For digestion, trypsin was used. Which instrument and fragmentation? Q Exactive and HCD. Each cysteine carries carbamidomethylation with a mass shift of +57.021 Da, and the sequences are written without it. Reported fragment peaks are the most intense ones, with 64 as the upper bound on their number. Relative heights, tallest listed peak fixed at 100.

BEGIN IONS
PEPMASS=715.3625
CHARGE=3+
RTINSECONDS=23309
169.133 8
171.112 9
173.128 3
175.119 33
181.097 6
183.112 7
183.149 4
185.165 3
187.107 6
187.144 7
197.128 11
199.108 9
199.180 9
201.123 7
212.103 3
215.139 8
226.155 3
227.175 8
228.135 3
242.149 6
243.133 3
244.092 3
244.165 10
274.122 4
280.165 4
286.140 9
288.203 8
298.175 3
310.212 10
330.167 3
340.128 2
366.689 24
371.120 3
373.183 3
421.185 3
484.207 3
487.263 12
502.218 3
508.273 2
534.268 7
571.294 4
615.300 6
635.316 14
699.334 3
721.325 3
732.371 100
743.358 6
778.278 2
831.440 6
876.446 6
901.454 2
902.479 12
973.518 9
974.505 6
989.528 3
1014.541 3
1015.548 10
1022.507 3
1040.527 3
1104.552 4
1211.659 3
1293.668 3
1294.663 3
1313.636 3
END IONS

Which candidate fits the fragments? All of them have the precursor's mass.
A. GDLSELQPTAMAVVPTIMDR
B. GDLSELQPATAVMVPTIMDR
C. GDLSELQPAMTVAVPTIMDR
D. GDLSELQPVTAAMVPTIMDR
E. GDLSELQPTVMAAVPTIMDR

The answer is E, GDLSELQPTVMAAVPTIMDR.

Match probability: 99%
Explained peaks: int. VP-CO (169.133), int. AV (171.112), int. LS-CO (173.128), y1 (175.119), int. PT-H2O (181.097), int. LS-H2O (183.112), int. TI-CO (187.144), int. VP (197.128), int. PT (199.108), int. LS (201.123), int. TI (215.139), int. LQ (242.149), int. EL (243.133), int. MAA (274.122), int. PTV-H2O (280.165), b3 (286.140), int. PTV (298.175), int. LSE (330.167), y6++ (366.689), y3 (421.185), b5-H2O (484.207), y9++ (487.263), b5 (502.218), y4 (534.268), int. PTVMAA (571.294), b6 (615.300), y5 (635.316), y6 (732.371), b7 (743.358), y7 (831.440), y8 (902.479), y9 (973.518), b10-H2O (1022.507), b10 (1040.527), y10 (1104.552), b13 (1313.636)